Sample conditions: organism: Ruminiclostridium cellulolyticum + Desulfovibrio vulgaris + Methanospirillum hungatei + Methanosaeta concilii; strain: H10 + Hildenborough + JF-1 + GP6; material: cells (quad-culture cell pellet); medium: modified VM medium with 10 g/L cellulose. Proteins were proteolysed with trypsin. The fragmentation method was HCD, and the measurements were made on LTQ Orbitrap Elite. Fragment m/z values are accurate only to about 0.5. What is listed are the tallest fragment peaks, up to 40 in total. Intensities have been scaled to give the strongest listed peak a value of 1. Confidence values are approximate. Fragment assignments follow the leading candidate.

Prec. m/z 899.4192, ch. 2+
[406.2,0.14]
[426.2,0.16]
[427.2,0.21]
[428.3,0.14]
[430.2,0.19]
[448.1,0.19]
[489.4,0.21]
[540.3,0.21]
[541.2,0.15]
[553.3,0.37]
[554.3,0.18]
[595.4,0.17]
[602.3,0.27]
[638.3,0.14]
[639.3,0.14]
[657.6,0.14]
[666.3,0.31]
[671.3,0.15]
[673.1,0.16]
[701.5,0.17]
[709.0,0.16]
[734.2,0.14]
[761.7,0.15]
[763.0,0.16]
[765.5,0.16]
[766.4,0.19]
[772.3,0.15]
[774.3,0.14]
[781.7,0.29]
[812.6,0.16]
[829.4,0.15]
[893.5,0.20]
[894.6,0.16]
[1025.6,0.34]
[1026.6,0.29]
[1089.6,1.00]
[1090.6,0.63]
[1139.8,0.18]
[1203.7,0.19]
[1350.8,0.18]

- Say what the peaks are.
  y4	406.2
y5	553.3
y6	666.3
y7	765.5
y8	893.5
y10	1089.6
y11	1203.7
y11++	602.3
y12	1350.8
y15++	812.6
b5	448.1
b6	595.4
b5-H2O	430.2
y10 13C	1090.6

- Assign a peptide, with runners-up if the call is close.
  - SSGSEFNPVQVIM(+15.99)GSDK (confidence 0.99)

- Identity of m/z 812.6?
  The peak at m/z 812.6 belongs to y15++, i.e. the last 15 residues (GSEFNPVQVIMGSDK), charge 2+.

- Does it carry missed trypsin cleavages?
  No.